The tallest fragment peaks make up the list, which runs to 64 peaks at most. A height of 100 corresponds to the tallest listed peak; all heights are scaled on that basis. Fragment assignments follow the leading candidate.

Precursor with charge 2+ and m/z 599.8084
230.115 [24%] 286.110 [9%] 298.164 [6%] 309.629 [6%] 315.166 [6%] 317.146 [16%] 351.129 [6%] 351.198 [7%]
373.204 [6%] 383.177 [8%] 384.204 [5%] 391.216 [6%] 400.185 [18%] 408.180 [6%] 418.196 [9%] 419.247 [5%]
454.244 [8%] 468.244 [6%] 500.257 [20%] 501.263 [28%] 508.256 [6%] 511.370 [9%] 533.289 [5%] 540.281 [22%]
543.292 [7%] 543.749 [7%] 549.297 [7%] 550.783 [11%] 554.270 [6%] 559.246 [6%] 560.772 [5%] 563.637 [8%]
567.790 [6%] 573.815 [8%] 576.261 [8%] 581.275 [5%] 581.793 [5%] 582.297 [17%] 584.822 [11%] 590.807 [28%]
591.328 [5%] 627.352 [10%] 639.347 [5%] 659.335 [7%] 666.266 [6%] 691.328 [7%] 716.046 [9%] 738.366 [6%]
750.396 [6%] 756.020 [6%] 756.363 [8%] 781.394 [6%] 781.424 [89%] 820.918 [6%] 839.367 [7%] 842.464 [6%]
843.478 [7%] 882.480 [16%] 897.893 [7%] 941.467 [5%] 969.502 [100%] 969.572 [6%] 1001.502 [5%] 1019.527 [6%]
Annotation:
351.20	y3 +FGK
627.35	y5 +YI
781.42	y7 +PG
391.22	y7^2+
882.48	y8 +T
969.50	y9 +S
230.12	b2 +TQ
317.15	b3 +S
418.20	b4 +T
540.28	y10-H2O^2+
400.19	b4-H2O
590.81	p-H2O^2+
Putative peptide: TQSTPGYIFGK 99%
Elemental formula: C55H83N13O17; Theoretical neutral mass: 1197.6030 Da; Error: -0.6 ppm; Share of listed intensity explained: 47%; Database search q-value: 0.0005; Protein: Arachidonate 5-lipoxygenase-activating protein (ALOX5AP, Q148F2); Residues whose order the peaks leave open: T1-Q2, P5-G6, Y7-I8, F9-K11

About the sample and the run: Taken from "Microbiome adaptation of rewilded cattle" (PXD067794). Biological source: Bos taurus. Protease: trypsin. Data acquired on timsTOF Pro.